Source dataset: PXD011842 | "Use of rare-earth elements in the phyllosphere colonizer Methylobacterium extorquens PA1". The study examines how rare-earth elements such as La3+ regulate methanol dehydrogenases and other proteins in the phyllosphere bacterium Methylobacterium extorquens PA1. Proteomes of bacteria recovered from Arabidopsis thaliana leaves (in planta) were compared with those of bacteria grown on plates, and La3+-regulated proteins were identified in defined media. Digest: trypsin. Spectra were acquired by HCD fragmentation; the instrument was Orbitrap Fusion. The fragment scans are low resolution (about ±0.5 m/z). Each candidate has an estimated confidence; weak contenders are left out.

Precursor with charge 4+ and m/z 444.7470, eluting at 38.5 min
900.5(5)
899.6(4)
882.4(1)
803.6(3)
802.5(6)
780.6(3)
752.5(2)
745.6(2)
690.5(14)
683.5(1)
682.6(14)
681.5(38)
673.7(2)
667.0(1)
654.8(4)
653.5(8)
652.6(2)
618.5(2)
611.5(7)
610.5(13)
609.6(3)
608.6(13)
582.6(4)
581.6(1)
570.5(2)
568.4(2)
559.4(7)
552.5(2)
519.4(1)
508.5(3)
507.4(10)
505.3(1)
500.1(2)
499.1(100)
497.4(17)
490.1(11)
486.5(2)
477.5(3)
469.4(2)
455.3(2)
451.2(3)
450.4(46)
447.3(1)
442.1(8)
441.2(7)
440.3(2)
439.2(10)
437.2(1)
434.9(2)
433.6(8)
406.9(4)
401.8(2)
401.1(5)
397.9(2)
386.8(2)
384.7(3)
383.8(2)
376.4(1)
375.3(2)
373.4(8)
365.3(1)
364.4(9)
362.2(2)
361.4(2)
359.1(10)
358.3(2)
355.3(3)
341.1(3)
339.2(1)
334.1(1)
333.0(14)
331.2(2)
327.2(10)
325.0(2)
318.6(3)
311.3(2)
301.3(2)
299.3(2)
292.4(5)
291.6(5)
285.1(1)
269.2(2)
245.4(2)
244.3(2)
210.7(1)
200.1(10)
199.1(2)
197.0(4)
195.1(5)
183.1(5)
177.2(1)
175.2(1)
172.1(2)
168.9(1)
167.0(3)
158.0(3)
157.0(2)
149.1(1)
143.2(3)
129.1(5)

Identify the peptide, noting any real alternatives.
1. SGRPVIAVPPGHTGFAGR [0.99]

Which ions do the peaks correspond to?
y5 507.4; y6 608.6; y7++ 373.4; y8 802.5; y9 899.6; y10++ 499.1; b3 301.3; b5 497.4; b6 610.5; b7 681.5; b8 780.6; b9++ 439.2; y10-H2O++ 490.1; a7 653.5; y4 or y9++ 450.4; y5 isotope 508.5; y6 isotope 609.6; b7 isotope 682.6; y8 isotope 803.6

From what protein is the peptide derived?
Universal stress protein (KEC54_19280, A0AAX3WAQ6), residues 148 to 165; the same sequence is also encoded elsewhere (other genes: 2).

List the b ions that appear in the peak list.
b3, b5, b6, b7, b8 and b9.

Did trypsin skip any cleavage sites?
No.

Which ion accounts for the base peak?
Ion y10++ is the peak at m/z 499.1: the last 10 residues (PPGHTGFAGR), charge 2+.